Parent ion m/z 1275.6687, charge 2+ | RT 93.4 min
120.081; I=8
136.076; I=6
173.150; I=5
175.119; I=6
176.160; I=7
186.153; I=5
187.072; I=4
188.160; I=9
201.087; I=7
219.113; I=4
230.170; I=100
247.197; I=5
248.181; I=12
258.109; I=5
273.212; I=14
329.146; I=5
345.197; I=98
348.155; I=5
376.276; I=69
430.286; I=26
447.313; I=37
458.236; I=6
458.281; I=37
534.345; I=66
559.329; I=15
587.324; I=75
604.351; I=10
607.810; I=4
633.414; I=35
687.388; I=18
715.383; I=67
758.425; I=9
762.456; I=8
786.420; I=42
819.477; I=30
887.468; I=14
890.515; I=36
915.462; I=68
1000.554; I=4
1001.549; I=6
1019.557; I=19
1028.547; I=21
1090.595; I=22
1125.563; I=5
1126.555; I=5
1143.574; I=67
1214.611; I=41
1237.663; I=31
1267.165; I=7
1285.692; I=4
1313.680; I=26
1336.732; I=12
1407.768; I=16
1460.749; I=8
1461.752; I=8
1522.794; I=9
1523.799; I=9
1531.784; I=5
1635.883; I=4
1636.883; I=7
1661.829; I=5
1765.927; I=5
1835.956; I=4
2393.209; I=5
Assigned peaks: [(376.28, "y1 +K[TMT6plex]"), (447.31, "y2 +A"), (534.35, "y3 +S"), (633.41, "y4 +V"), (762.46, "y5 +E"), (819.48, "y6 +G"), (890.52, "y7 +A"), (1019.56, "y8 +E"), (1090.60, "y9 +A"), (1237.66, "y10 +F"), (1336.73, "y11 +V"), (1407.77, "y12 +A"), (1522.79, "y13 +D"), (1635.88, "y14 +L"), (1835.96, "y16 +AE"), (345.20, "b1 +[TMT6plex]-D"), (458.28, "b2 +I"), (587.32, "b3 +E"), (715.38, "b4 +Q"), (786.42, "b5 +A"), (915.46, "b6 +E"), (1028.55, "b7 +L"), (1143.57, "b8 +D"), (1214.61, "b9 +A"), (1313.68, "b10 +V"), (1460.75, "b11 +F"), (1531.78, "b12 +A"), (1001.55, "y8-H2O"), (1125.56, "b8-H2O"), (1126.56, "b8-NH3"), (430.29, "a2"), (559.33, "a3"), (687.39, "a4"), (758.43, "a5"), (887.47, "a6"), (1000.55, "a7"), (1285.69, "a10"), (1267.17, "precursor-NH3 2+"), (187.07, "internal-DA"), (201.09, "internal-AE"), (219.11, "internal-FA"), (258.11, "internal-EQ"), (329.15, "internal-EQA"), (348.16, "internal-FAE"), (120.08, "Imm-F"), (230.17, "whole tag"), (1461.75, "b11 isotope"), (1523.80, "y13 isotope"), (1636.88, "y14 isotope")]
Candidates, best first:
  [TMT6plex]-DIEQAELDAVFAEAGEVSAK[TMT6plex], very strong, 99%
Chemical formula: C106[13C]8H182N24[15N]2O39; Calculated mass: 2549.3267 Da; Precursor error: -1.5 ppm; Matched intensity: 92%; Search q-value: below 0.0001; Taxon: Synechococcus elongatus; Order not shown by the fragments: none

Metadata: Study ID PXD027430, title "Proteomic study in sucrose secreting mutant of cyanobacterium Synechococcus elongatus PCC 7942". Sample organism: Synechococcus elongatus PCC 7942 = FACHB-805. Sample conditions: strain: PCC 7942. The peptides come from proteins digested with trypsin. Instrument used: Q Exactive HF.